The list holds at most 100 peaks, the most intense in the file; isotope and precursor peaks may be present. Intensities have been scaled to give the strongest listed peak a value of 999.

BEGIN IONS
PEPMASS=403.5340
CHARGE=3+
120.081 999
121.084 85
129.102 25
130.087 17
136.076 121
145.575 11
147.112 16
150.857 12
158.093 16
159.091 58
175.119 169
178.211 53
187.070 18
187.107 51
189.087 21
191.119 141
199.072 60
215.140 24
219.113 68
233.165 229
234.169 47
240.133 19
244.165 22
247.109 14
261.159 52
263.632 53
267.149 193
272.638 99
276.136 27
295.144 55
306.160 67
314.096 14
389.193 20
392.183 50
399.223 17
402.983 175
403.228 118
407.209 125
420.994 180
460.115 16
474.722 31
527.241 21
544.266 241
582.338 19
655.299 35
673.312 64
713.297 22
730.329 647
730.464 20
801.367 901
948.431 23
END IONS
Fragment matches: y1+ +R 175.12, y2+ +M 306.16, y3+ +T 407.21, y4+ +H 544.27, y4++ 272.64, y5+ +E 673.31, y6+ +G 730.33, y7+ +A 801.37, y8+ +F 948.43, y8++ 474.72, b2+ +LF 261.16, y1-NH3+ 158.09, y3-H2O+ 389.19, y4-NH3+ 527.24, y4-H2O++ 263.63, y5-H2O+ 655.30, y6-NH3+ 713.30, y7-H2O++ 392.18, a2+ 233.17, int GE 187.07, int FA-CO 191.12, int FA 219.11, int FF-CO 267.15, int FAG 276.14, int FF 295.14, Imm-F 120.08, Imm-F isotope 121.08, a2+ isotope 234.17
Peptide matches:
* LFFAGEHTMR	high
Monoisotopic mass: 1207.5808 Da | Intensity explained: 81% | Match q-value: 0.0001 | Neutral mass: 1207.580 Da | Order not fixed by the main ion series: L1-F2

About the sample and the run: Organisms in this study: Spodoptera frugiperda and Trichoplusia ni. Conditions of this sample: strain: High Five; material: cells; extract: tryptic peptides, high pH reversed-phase prefractionated; method: MaxQuant Andromeda peak list, HCD FTMS. Proteolytic enzyme: trypsin. Note that fragments of known charge are reported as if singly charged.